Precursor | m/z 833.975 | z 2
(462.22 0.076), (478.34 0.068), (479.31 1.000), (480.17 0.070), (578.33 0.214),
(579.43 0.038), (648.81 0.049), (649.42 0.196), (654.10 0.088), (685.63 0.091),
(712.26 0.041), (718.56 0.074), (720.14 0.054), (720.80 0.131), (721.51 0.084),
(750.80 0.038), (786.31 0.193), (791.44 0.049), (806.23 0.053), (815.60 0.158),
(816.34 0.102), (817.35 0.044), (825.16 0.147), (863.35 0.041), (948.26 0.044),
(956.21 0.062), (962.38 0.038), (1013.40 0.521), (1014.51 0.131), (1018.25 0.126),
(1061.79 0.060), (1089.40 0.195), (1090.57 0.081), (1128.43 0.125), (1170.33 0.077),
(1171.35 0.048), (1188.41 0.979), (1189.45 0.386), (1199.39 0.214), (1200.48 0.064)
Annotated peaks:
462.22,y4-NH3+
479.31,y4+
480.17,y4+ isotope
578.33,y5+
579.43,y5+ isotope
649.42,y6+
654.10,b7+
685.63,y14++
720.80,y15++
786.31,y7+
806.23,b9-H2O+
863.35,b10-H2O+
956.21,y9+
1013.40,y10+
1014.51,y10+ isotope
1018.25,b11+
1089.40,b12+
1090.57,b12+ isotope
1128.43,y11+
1188.41,b13+
1189.45,b13+ isotope
1199.39,y12+
1200.48,y12+ isotope
Plausible peptides:
* LLAGLADGLGHAVPNSR(+6.02): very strong, 99%
Mods: a heavy SILAC label on R17; Molecular formula: C66[13C]6H121N23O22; Calculated mass: 1665.9258 Da; Intensity explained: 81%; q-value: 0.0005; Protein match: Large ribosomal subunit protein mL50 (Mrpl50, Q8VDT9); Residues the ladder does not order: G4-L5, L9-G10, P14-R17

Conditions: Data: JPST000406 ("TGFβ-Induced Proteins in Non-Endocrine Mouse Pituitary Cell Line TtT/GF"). The sample originates from Mus musculus. Sample details: strain: TtT/GF; material: cultured cells; silac mix: vehicle (light) and SB431542 TGFβ receptor I inhibitor (heavy); fraction: fraction 15. The protease here was trypsin. Instrument of acquisition: LTQ Orbitrap. Fragments were measured at unit resolution, so match them within 0.5 m/z.